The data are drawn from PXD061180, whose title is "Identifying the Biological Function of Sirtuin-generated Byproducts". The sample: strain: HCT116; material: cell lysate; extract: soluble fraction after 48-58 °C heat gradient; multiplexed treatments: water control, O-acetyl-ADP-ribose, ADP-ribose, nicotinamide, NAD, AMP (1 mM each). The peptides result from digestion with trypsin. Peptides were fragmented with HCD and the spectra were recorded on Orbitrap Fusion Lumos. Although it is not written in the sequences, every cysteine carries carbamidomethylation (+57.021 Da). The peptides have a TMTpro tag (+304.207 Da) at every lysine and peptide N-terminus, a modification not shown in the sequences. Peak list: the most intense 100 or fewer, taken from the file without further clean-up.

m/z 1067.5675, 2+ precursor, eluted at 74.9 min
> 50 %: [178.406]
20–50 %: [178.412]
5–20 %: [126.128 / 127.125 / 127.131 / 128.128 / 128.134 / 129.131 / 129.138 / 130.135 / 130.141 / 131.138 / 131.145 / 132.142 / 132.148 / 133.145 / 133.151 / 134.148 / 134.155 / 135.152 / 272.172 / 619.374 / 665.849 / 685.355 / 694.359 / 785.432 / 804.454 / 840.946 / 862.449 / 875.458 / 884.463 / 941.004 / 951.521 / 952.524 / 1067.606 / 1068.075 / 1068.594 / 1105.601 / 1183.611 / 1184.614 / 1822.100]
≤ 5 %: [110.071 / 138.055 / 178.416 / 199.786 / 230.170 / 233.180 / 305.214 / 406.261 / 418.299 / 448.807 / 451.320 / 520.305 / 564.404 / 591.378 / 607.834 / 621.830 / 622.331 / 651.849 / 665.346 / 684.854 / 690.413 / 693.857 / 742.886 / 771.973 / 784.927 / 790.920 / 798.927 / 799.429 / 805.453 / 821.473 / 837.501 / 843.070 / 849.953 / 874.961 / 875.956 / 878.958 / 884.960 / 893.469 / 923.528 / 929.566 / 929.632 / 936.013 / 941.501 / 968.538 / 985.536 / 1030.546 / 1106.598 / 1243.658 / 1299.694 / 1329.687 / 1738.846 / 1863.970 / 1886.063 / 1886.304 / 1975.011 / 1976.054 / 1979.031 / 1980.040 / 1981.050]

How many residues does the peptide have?
The peptide has 18 residues.

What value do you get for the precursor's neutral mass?
By the relation M = (m/z − 1.00728) × 2, M is 2133.120 Da.

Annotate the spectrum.
1183.611,y12
665.849,y13++
406.261,b1
520.305,b2
619.374,b3
690.413,b4
804.454,b5
951.521,b6
1105.601,b8
621.830,b9++
1329.687,b10
665.346,b10++
693.857,b11++
798.927,b13++
684.854,b11-H2O++
941.004,b16-NH3++
591.378,a3
923.528,a6
110.071,imm. H
305.214,whole tag
126.128,reporter
127.125,reporter
127.131,reporter
128.128,reporter
128.134,reporter
129.131,reporter
129.138,reporter
130.135,reporter
130.141,reporter
131.138,reporter
131.145,reporter
132.142,reporter
132.148,reporter
133.145,reporter
133.151,reporter
134.148,reporter
134.155,reporter
135.152,reporter
622.331,b9++ isotope
799.429,b13++ isotope
805.453,b5 isotope
941.501,b16-NH3++ isotope
952.524,b6 isotope
1106.598,b8 isotope
1184.614,y12 isotope

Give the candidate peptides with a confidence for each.
TNVANFPGHSGPITSIAF (confident)

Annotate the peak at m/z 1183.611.
What appears at m/z 1183.611 is y12, namely the last 12 residues (PGHSGPITSIAF), charge 1+.